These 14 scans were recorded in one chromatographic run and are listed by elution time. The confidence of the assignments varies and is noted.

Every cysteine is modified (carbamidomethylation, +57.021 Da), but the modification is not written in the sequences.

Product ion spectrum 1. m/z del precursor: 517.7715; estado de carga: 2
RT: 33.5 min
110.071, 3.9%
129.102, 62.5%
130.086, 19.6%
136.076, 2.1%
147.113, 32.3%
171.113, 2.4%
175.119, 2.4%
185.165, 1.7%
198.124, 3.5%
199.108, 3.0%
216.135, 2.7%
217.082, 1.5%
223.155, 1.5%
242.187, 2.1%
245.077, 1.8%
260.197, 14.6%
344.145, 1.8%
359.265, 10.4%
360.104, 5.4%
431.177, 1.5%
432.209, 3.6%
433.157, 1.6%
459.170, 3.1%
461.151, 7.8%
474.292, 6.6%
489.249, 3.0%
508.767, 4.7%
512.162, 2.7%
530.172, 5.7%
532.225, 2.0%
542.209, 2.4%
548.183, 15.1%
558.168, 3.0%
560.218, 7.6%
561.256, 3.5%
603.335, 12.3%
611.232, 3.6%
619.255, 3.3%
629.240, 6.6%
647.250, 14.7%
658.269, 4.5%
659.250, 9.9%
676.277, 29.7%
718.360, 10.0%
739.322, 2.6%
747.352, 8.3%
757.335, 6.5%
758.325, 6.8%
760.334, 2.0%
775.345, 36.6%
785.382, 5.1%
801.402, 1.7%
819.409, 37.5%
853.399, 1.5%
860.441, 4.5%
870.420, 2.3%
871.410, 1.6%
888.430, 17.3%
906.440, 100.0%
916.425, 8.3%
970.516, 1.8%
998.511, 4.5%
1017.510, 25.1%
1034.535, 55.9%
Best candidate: KSTDEDVIK
Posterior probability: 0.99
Annotation:
147.113,y1
260.197,y2
359.265,y3
474.292,y4
603.335,y5
718.360,y6
819.409,y7
906.440,y8
216.135,b2
432.209,b4
561.256,b5
676.277,b6
775.345,b7
888.430,b8
129.102,y1-H2O
130.086,y1-NH3
242.187,y2-H2O
801.402,y7-H2O
198.124,b2-H2O
199.108,b2-NH3
658.269,b6-H2O
659.250,b6-NH3
757.335,b7-H2O
758.325,b7-NH3
870.420,b8-H2O
871.410,b8-NH3
747.352,a7
860.441,a8
508.767,precursor-H2O^2
1034.535,precursor
217.082,int(TD)
245.077,int(DE)
344.145,int(EDV)
360.104,int(DED)
433.157,int(STDE)
459.170,int(DEDV)
461.151,int(TDED)

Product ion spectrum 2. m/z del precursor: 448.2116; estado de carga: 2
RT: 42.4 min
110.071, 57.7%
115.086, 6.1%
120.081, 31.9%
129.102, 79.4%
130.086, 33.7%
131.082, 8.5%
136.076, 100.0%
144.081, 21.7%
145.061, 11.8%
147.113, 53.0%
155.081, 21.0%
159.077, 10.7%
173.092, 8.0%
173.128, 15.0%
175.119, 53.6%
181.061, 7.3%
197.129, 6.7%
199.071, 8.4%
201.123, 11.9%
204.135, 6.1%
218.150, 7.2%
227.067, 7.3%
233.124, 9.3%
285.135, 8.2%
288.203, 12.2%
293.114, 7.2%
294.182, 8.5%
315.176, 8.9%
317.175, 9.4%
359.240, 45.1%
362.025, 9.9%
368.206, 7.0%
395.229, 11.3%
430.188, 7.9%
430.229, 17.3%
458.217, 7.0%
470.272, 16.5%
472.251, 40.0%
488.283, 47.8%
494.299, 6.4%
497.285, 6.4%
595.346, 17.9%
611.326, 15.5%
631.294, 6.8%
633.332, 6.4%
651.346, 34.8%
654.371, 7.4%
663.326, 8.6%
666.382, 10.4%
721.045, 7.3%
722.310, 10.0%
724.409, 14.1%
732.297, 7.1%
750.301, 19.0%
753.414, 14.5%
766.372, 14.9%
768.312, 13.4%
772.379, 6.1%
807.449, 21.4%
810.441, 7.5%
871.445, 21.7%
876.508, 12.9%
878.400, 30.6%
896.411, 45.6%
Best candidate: EDYEAIR
Posterior probability: 0.99
Annotation:
175.119,y1
288.203,y2
359.240,y3
488.283,y4
651.346,y5
766.372,y6
470.272,y4-H2O
633.332,y5-H2O
317.175,y5-H2O^2
227.067,b2-H2O
136.076,immonium Y

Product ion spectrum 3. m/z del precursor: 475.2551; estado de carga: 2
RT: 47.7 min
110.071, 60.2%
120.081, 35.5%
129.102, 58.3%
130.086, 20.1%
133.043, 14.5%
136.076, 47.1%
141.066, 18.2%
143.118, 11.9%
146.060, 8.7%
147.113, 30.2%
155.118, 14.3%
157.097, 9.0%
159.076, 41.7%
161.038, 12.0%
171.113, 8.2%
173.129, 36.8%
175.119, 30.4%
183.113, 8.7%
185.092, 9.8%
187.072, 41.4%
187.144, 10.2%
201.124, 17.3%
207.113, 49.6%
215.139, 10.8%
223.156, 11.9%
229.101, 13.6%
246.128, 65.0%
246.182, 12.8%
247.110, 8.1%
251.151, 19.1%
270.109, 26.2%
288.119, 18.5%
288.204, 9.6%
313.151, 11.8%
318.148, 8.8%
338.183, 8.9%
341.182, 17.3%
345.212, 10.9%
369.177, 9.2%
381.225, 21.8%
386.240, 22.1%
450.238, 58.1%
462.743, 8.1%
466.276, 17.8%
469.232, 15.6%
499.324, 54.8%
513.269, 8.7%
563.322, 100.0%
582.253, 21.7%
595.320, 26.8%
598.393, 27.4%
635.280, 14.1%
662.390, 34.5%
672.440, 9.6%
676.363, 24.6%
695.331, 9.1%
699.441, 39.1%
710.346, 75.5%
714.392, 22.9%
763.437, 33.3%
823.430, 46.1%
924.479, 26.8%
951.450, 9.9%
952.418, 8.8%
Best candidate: GETVLGM[+15.9949]VK
Posterior probability: 0.99
Annotation:
147.113,y1
246.182,y2
450.238,y4
563.322,y5
662.390,y6
763.437,y7
187.072,b2
288.119,b3
129.102,y1-H2O
130.086,y1-NH3
386.240,y4-CH4SO
499.324,y5-CH4SO
598.393,y6-CH4SO
699.441,y7-CH4SO
270.109,b3-H2O
369.177,b4-H2O
159.076,a2
318.148,int(LGM[+15.9949])

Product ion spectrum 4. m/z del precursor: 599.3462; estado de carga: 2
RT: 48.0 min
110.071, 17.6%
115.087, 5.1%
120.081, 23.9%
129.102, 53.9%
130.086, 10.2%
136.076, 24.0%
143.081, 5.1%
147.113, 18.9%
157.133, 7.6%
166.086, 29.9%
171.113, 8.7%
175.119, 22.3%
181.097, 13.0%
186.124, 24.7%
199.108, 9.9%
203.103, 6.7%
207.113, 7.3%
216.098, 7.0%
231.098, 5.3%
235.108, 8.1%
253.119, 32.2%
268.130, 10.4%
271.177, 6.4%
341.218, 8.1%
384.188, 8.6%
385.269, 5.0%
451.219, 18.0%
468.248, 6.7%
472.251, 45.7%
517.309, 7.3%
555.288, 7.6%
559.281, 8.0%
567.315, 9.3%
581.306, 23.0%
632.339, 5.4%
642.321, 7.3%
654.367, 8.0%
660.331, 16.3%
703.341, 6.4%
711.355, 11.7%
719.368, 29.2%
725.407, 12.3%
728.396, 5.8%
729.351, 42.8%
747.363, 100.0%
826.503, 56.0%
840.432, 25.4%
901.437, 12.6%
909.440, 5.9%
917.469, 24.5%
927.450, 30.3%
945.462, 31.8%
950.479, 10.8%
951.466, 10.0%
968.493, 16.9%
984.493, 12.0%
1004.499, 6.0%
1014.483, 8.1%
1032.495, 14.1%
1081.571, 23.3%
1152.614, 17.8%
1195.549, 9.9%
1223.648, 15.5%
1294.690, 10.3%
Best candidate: GEGKPLEQVLK
Posterior probability: 0.65
Other possibilities: other [0.35]
Annotation:
147.113,y1
826.503,y7
711.355,b7
129.102,y1-H2O
130.086,y1-NH3
216.098,a3

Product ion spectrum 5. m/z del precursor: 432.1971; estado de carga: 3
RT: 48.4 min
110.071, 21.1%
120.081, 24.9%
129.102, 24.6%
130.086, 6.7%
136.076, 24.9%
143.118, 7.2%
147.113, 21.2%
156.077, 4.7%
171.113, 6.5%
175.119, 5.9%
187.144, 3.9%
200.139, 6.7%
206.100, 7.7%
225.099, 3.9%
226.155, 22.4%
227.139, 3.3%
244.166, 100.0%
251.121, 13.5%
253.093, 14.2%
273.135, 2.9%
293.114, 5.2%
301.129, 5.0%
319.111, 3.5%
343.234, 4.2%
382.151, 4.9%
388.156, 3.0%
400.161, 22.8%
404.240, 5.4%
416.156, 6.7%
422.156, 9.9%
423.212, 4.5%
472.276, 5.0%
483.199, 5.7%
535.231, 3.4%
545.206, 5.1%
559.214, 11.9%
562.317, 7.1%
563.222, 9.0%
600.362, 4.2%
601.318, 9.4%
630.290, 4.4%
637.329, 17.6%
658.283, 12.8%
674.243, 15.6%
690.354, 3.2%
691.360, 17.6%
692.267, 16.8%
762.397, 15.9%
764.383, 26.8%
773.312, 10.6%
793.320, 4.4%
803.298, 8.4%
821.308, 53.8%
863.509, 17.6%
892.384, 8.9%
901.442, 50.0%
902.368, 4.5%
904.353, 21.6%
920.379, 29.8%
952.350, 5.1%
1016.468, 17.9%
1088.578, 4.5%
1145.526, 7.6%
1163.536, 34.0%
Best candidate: MFDHYEEVPK
Posterior probability: 0.99
Annotation:
147.113,y1
244.166,y2
343.234,y3
472.276,y4
601.318,y5
764.383,y6
901.442,y7
1016.468,y8
1163.536,y9
952.350,b7
129.102,y1-H2O
130.086,y1-NH3
226.155,y2-H2O
227.139,y2-NH3
1145.526,y9-H2O
251.121,a2
225.099,int(DH-CO)
253.093,int(DH)
273.135,int(HY-CO)
293.114,int(YE)
301.129,int(HY)
400.161,int(FDH)
416.156,int(DHY)
422.156,int(YEE)
559.214,int(HYEE)
563.222,int(FDHY)
110.071,immonium H
120.081,immonium F
136.076,immonium Y

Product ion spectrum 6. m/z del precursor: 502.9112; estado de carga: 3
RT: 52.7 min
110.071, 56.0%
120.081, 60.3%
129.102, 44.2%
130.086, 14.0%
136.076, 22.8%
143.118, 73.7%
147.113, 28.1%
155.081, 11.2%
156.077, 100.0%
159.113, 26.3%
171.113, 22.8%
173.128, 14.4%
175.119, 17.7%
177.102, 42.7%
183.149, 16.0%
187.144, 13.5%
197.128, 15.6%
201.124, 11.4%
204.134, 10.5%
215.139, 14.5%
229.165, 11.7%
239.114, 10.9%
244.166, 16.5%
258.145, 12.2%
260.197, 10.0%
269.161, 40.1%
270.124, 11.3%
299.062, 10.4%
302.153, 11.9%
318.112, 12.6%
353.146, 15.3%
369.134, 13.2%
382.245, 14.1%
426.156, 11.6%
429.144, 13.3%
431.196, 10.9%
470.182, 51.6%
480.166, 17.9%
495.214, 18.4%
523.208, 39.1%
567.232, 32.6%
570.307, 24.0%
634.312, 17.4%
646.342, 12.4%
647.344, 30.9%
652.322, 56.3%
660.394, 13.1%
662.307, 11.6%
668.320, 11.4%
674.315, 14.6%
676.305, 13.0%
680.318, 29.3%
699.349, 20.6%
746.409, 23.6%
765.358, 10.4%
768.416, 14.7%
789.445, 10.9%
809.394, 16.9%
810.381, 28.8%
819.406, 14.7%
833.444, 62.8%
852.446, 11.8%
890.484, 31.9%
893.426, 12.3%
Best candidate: ACHTPIQEGMIIH
Posterior probability: 0.99
Annotation:
156.077,y1
269.161,y2
382.245,y3
570.307,y5
699.349,y6
369.134,b3
470.182,b4
567.232,b5
680.318,b6
809.394,y7-H2O
810.381,y7-NH3
662.307,b6-H2O
652.322,a6
302.153,int(GMI)
318.112,int(EGM)
431.196,int(EGMI)
110.071,immonium H

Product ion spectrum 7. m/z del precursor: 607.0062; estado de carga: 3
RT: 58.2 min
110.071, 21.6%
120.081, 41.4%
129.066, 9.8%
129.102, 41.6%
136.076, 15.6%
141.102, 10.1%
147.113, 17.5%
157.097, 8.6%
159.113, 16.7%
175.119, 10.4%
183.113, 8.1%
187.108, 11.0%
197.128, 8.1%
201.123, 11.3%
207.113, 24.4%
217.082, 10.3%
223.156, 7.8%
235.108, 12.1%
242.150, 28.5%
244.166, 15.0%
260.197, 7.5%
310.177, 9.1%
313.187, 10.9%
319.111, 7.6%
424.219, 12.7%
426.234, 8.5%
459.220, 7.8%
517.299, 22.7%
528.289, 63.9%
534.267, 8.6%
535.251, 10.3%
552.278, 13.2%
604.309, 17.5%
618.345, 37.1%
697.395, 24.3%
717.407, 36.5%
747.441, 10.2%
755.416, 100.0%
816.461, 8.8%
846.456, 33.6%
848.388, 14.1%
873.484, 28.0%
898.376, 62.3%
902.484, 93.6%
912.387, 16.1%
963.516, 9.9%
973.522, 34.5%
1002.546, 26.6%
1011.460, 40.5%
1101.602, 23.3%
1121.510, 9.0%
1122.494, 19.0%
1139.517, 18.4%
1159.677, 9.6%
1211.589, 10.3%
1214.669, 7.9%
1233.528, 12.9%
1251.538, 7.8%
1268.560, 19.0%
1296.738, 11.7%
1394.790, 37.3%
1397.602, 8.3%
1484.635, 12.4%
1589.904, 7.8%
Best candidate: GATPVPHAEVLEFVKPK
Posterior probability: 0.75
Other possibilities: other [0.25]
Annotation:
147.113,y1
244.166,y2
747.441,y6
1159.677,y10
1296.738,y11
697.395,y12^2
1589.904,y14
129.066,b2
426.234,b5
129.102,y1-H2O
110.071,immonium H
120.081,immonium F

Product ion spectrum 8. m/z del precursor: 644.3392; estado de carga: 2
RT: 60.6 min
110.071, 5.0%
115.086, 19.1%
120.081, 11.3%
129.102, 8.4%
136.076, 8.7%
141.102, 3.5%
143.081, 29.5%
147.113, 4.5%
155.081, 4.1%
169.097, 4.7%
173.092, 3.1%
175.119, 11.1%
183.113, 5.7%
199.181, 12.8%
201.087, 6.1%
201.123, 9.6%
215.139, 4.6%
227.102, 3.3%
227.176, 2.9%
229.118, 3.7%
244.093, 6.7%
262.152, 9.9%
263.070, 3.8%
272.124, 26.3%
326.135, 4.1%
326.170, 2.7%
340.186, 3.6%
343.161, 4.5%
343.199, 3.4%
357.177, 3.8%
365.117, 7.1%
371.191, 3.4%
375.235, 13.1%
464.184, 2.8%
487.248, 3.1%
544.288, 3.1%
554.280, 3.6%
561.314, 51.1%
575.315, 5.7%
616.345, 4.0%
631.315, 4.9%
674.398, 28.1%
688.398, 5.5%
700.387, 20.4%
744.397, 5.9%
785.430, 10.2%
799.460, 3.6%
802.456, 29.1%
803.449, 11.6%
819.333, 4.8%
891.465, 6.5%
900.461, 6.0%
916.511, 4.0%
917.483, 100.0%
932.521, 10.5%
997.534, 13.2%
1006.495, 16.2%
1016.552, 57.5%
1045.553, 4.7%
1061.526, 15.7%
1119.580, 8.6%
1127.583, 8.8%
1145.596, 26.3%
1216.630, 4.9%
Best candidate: AAEVDQIWLSR
Posterior probability: 0.99
Annotation:
175.119,y1
262.152,y2
375.235,y3
561.314,y4
674.398,y5
802.456,y6
917.483,y7
1016.552,y8
1145.596,y9
1216.630,y10
143.081,b2
272.124,b3
371.191,b4
544.288,y4-NH3
785.430,y6-NH3
900.461,y7-NH3
1127.583,y9-H2O
115.086,a2
343.199,a4
173.092,int(AE-CO)
183.113,int(LS-H2O)
201.087,int(AE)
201.123,int(LS)
229.118,int(EV)
244.093,int(DQ)
343.161,int(VDQ)
357.177,int(DQI)

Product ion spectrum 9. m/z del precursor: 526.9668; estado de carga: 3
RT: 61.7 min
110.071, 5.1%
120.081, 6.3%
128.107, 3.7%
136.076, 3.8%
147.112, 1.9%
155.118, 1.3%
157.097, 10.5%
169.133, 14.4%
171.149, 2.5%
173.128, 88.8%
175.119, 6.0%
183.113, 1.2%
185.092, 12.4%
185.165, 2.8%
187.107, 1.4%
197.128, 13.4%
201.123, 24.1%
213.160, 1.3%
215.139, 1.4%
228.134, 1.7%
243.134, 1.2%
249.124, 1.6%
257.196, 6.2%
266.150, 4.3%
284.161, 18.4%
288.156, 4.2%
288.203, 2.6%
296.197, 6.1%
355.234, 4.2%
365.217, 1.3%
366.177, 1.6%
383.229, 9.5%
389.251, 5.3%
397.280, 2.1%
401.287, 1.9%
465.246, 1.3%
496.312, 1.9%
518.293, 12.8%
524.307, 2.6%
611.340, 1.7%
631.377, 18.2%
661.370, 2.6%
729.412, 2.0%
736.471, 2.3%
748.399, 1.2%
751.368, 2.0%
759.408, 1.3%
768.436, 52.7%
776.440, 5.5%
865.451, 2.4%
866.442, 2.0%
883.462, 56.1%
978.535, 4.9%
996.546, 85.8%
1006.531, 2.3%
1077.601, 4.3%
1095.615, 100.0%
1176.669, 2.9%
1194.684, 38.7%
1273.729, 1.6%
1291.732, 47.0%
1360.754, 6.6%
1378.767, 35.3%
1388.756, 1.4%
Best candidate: TVSPVVLDHLETLR
Posterior probability: 0.99
Annotation:
175.119,y1
288.203,y2
389.251,y3
518.293,y4
631.377,y5
768.436,y6
883.462,y7
996.546,y8
1095.615,y9
1194.684,y10
1291.732,y11
1378.767,y12
201.123,b2
288.156,b3
865.451,y7-H2O
866.442,y7-NH3
978.535,y8-H2O
1077.601,y9-H2O
1176.669,y10-H2O
1273.729,y11-H2O
1360.754,y12-H2O
183.113,b2-H2O
173.128,a2
157.097,int(SP-CO)
169.133,int(PV-CO)
185.092,int(SP)
185.165,int(VL-CO)
187.107,int(VS)
197.128,int(PV)
213.160,int(VL)
215.139,int(TL)
243.134,int(LE)
266.150,int(VSP-H2O)
284.161,int(VSP)
296.197,int(PVV)
366.177,int(LDH)
383.229,int(VSPV)
465.246,int(VLDH)
524.307,int(PVVLD)
661.370,int(PVVLDH)
110.071,immonium H

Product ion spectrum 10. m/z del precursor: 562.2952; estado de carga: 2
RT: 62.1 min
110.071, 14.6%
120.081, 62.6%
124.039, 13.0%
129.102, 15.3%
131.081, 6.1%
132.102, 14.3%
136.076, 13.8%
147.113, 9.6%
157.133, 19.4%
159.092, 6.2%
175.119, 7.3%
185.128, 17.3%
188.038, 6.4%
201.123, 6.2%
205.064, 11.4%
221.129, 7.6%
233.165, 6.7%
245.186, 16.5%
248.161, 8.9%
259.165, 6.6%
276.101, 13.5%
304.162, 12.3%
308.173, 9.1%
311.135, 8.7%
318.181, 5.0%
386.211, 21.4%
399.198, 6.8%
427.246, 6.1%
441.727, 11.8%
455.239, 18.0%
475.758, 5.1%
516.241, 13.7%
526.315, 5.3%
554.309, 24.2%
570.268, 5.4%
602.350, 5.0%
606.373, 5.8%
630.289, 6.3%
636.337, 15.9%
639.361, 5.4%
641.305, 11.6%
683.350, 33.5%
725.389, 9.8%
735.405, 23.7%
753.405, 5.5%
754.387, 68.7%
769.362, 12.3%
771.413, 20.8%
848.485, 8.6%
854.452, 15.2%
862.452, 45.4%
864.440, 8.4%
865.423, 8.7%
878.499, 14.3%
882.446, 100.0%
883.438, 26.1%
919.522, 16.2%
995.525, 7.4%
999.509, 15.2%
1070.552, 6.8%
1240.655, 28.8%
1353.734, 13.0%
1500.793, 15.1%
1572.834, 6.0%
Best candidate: GM[+15.9949]AIVGDLFGK
Posterior probability: 0.85
Other possibilities: other [0.15]
Annotation:
147.113,y1
636.337,y6
735.405,y7
848.485,y8
919.522,y9
205.064,b2
276.101,b3
129.102,y1-H2O
120.081,immonium F

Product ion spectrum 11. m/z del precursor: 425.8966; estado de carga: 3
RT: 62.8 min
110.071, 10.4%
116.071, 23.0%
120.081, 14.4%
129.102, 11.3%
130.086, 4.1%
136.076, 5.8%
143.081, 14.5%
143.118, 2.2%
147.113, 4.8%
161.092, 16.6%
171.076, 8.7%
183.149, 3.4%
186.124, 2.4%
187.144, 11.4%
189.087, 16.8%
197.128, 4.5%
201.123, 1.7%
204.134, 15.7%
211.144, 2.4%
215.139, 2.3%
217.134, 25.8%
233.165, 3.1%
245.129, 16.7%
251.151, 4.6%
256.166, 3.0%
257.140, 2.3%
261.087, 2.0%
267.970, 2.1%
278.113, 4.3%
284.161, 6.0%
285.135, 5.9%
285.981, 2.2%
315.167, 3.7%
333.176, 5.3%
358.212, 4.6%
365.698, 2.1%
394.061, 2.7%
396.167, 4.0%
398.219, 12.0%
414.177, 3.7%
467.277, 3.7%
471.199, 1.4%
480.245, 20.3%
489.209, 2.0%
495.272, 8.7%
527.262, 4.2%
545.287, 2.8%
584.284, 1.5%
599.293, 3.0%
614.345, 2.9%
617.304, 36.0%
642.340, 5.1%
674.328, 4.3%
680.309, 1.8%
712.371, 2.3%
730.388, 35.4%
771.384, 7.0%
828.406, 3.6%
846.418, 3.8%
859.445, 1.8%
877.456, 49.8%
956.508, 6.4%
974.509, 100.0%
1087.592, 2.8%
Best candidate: STLPFLHFEGK
Posterior probability: 0.99
Annotation:
147.113,y1
204.134,y2
333.176,y3
480.245,y4
617.304,y5
730.388,y6
365.698,y6^2
877.456,y7
974.509,y8
1087.592,y9
189.087,b2
129.102,y1-H2O
130.086,y1-NH3
186.124,y2-H2O
315.167,y3-H2O
599.293,y5-H2O
712.371,y6-H2O
859.445,y7-H2O
171.076,b2-H2O
284.161,b3-H2O
161.092,a2
183.149,int(LP-CO)
187.144,int(TL-CO)
197.128,int(TL-H2O)
211.144,int(LP)
215.139,int(TL)
217.134,int(PF-CO)
245.129,int(PF)
251.151,int(LH)
257.140,int(HF-CO)
285.135,int(HF)
358.212,int(LPF)
396.167,int(HFE-H2O)
398.219,int(FLH)
414.177,int(HFE)
471.199,int(HFEG)
495.272,int(PFLH)
527.262,int(LHFE)
545.287,int(FLHF)
642.340,int(PFLHF)
771.384,int(PFLHFE)
110.071,immonium H
120.081,immonium F

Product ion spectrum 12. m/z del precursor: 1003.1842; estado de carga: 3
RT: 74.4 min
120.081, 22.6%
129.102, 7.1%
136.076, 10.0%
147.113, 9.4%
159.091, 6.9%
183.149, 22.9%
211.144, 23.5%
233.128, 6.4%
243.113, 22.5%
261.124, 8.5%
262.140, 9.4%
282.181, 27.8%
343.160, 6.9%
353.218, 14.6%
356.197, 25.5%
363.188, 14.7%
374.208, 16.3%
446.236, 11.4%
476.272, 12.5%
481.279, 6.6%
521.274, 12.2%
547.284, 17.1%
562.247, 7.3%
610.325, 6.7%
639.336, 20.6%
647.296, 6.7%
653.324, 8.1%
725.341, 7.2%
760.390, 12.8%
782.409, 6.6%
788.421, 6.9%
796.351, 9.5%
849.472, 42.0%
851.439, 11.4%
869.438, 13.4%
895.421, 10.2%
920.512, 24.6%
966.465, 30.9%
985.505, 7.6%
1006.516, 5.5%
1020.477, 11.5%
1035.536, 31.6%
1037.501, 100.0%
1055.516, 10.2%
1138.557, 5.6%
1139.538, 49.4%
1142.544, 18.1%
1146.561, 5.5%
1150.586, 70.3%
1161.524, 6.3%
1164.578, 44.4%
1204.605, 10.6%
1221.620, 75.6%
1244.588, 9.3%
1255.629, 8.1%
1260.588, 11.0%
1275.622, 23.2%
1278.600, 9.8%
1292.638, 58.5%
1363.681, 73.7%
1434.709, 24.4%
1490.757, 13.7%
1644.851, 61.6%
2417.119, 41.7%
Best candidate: AAGNPNNLVDALAAAPLAAQEDAPIYLTDK
Posterior probability: 0.99
Annotation:
147.113,y1
262.140,y2
363.188,y3
476.272,y4
639.336,y5
849.472,y7
920.512,y8
1035.536,y9
1164.578,y10
1434.709,y13
851.439,b9
966.465,b10
1037.501,b11
1150.586,b12
1221.620,b13
129.102,y1-H2O
1146.561,y10-H2O
1020.477,b11-NH3
1204.605,b13-NH3
1275.622,b14-NH3
183.149,int(PL-CO)
211.144,int(PL)
282.181,int(APL)
353.218,int(AAPL)
374.208,int(PIY)
481.279,int(PLAAQ)
653.324,int(PNNLVD)
136.076,immonium Y

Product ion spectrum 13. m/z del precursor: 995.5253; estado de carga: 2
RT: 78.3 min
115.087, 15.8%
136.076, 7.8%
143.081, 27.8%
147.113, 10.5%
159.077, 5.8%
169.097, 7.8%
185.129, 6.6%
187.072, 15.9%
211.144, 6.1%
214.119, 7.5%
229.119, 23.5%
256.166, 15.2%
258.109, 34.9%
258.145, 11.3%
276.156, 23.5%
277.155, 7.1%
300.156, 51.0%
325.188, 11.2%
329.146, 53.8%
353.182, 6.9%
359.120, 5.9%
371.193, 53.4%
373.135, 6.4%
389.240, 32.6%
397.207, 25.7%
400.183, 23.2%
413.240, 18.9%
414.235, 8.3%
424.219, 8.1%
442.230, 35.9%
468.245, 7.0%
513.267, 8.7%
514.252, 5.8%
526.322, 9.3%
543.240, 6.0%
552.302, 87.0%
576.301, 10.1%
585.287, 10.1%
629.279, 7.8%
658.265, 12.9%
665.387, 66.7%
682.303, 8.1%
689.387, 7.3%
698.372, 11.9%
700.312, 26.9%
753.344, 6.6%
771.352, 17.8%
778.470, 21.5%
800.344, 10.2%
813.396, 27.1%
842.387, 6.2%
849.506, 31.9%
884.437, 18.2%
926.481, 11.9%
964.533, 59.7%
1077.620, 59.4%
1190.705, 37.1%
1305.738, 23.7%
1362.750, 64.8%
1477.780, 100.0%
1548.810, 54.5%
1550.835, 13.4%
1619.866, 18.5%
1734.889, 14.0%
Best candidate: AALDAAN[+0.9840]GDLLDAIIYLEK
Posterior probability: 0.99
Annotation:
147.113,y1
276.156,y2
389.240,y3
552.302,y4
665.387,y5
778.470,y6
849.506,y7
964.533,y8
1077.620,y9
1190.705,y10
1305.738,y11
1362.750,y12
1477.780,y13
1548.810,y14
1619.866,y15
1734.889,y16
143.081,b2
256.166,b3
371.193,b4
442.230,b5
513.267,b6
800.344,b9
258.145,y2-H2O
353.182,b4-H2O
424.219,b5-H2O
115.087,a2
414.235,a5
159.077,int(DA-CO)
185.129,int(AL)
187.072,int(DA)
229.119,int(LD)
258.109,int(DAA)
277.155,int(IY)
300.156,int(ALD)
359.120,int(AN[+0.9840]GD)
373.135,int(DAAN[+0.9840])
413.240,int(LLDA)
136.076,immonium Y

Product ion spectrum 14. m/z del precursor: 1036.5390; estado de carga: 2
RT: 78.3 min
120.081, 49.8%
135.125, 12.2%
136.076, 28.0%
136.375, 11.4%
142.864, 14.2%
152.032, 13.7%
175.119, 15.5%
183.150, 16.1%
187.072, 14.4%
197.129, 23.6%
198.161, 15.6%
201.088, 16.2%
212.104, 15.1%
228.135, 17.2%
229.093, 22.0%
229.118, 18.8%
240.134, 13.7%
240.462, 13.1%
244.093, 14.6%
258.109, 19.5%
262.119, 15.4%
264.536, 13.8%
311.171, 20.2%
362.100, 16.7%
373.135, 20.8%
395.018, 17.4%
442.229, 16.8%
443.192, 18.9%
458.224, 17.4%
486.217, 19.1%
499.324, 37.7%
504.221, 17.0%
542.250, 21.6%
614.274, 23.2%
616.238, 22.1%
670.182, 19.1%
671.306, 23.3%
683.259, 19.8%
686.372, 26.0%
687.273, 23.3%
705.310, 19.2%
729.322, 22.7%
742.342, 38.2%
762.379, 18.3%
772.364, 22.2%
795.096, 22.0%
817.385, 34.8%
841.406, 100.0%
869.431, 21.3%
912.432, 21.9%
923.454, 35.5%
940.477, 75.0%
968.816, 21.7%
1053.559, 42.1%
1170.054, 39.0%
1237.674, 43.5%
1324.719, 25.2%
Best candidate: AEGDLGAQVVILAEGANNFLA
Posterior probability: 0.99
Annotation:
201.088,b2
258.109,b3
373.135,b4
486.217,b5
614.274,b7
742.342,b8
841.406,b9
940.477,b10
1053.559,b11
1237.674,b13
817.385,y8-H2O
923.454,b10-NH3
458.224,a5
120.081,immonium F

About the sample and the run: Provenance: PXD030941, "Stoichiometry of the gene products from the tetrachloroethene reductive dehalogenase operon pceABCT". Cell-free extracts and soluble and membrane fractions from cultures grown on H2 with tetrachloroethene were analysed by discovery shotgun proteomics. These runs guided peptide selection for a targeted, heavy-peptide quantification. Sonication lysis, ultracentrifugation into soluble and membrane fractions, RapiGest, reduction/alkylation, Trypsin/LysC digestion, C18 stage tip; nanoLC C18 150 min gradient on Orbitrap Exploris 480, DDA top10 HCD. Enzyme used for proteolysis: trypsin. For these measurements the instrument was Orbitrap Exploris 480.